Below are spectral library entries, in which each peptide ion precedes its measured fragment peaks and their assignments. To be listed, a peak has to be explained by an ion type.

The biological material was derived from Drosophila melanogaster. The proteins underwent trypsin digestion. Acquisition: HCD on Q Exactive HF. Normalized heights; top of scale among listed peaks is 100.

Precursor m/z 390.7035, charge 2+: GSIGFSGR
117.0659:5 [a2],
120.0806:10 [imm. F],
145.0607:7 [b2],
175.1185:5 [y1],
232.1402:4 [y2],
240.1340:7 [b3-H2O],
315.1666:3 [b4],
318.6764:6 [y6(2+)],
319.1715:18 [y3],
466.2407:23 [y4],
505.2541:10 [y5-H2O],
523.2619:100 [y5],
618.3398:4 [y6-H2O],
636.3445:8 [y6]
Probability: 99%

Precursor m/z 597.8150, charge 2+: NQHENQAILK
102.0551:14 [imm. E],
110.0710:55 [imm. H],
129.1021:88 [y1-H2O],
130.0863:43 [y1-NH3],
147.1127:94 [y1],
226.0817:38 [b2-NH3],
243.1085:54 [b2],
260.1968:100 [y2],
267.1084:20 [int(HE)],
314.1457:14 [int(NQA)],
362.1568:21 [b3-H2O],
363.1415:10 [b3-NH3],
373.2803:14 [y3],
376.1584:26 [b6(2+)],
380.1687:26 [b3],
403.1638:20 [b7-NH3(2+)],
444.3178:18 [y4],
476.7637:91 [y8(2+)],
509.2108:22 [b4],
531.7872:21 [y9-H2O(2+)],
532.2785:59 [y9-NH3(2+)],
588.8037:28 [prec-H2O(2+)],
589.3040:40 [prec-NH3(2+)],
686.4190:26 [y6],
751.3143:30 [b6],
815.4615:43 [y7],
822.3467:49 [b7],
918.4113:12 [b8-NH3],
935.4358:28 [b8],
952.5225:77 [y8]
Probability: 99%

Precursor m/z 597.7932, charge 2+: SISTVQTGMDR
173.1283:100 [a2],
175.1186:11 [y1],
201.1228:32 [b2],
270.1452:10 [b3-H2O],
288.1548:6 [b3],
290.1459:5 [y2],
371.1917:9 [b4-H2O],
478.2095:14 [y4],
579.2548:24 [y5],
689.3030:6 [y6-H2O],
707.3131:55 [y6],
806.3802:7 [y7],
907.4333:12 [y8],
994.4619:55 [y9]
Probability: 99%

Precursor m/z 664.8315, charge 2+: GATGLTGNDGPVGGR
101.0709:10 [a2],
129.0663:6 [b2],
141.0659:6 [int(TG-H2O)],
143.1178:5 [int(GL-CO)],
159.0762:4 [int(TG)],
169.1335:4 [int(PV-CO)],
171.1135:6 [int(GL)],
173.0920:4 [int(AT)],
175.1191:5 [y1],
197.1281:6 [int(PV)],
212.1030:10 [b3-H2O],
215.1389:5 [int(LT)],
230.1134:9 [b3],
232.1402:9 [y2],
254.1499:4 [int(GPV)],
269.1245:23 [b4-H2O],
272.1604:12 [int(TGL)],
287.1349:15 [b4],
289.1622:41 [y3],
311.1715:7 [int(GPVG)],
329.1826:3 [int(GLTG)],
372.2242:22 [a5],
373.2081:7 [int(TGLT)],
382.2083:11 [b5-H2O],
386.1906:3 [y8(2+)],
388.1475:4 [int(TGND)],
400.2201:11 [b5],
473.2736:5 [a6],
483.2573:7 [b6-H2O],
485.2845:15 [y5],
501.2672:9 [b6],
521.7676:4 [y11(2+)],
540.2760:3 [b7-H2O],
541.2717:4 [y12-H2O(2+)],
542.3054:66 [y6],
591.7955:12 [y13-H2O(2+)],
655.8297:7 [prec-H2O(2+)],
657.3322:12 [y7],
771.3743:22 [y8],
828.3957:65 [y9],
929.4437:100 [y10],
1042.5242:9 [y11],
1099.5504:15 [y12]
Probability: 99%